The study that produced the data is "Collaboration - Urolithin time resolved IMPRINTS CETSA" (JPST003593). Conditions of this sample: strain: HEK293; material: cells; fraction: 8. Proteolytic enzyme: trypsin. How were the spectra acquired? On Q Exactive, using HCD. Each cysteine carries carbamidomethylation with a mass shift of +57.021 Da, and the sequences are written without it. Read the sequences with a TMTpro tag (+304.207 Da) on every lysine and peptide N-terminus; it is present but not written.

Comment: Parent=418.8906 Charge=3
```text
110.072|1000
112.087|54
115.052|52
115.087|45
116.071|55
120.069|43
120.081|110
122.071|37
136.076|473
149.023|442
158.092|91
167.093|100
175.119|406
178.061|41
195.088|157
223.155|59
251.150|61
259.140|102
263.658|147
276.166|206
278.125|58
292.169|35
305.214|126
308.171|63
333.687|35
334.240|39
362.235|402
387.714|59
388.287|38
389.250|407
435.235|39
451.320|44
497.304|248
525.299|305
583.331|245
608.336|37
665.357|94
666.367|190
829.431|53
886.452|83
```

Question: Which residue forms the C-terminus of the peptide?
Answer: Arginine [R].

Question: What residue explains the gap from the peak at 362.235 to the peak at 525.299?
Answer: Gap 163.064: tyrosine (Y), residue mass 163.063.

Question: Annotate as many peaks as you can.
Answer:
- y(1), 175.119
- y(2), 276.166
- y(3), 389.250
- y(4)++, 263.658
- y(5), 583.331
- y(5)++, 292.169
- b(1), 362.235
- b(2), 525.299
- y(1)-NH3, 158.092
- y(2)-NH3, 259.140
- y(6)-CH4SO, 666.367
- y(7)-CH4SO, 829.431
- b(3)-CH4SO, 608.336
- b(4)-CH4SO, 665.357
- a(1), 334.240
- a(2), 497.304
- GH-CO internal, 167.093
- GH internal, 195.088
- HL-CO internal, 223.155
- HL internal, 251.150
- GHL internal, 308.171
- immonium H, 110.072
- immonium R-NH3, 112.087
- immonium Y, 136.076
- cleaved tag, 305.214

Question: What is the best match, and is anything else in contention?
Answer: GYM[+15.9949]GHLTR, 0.99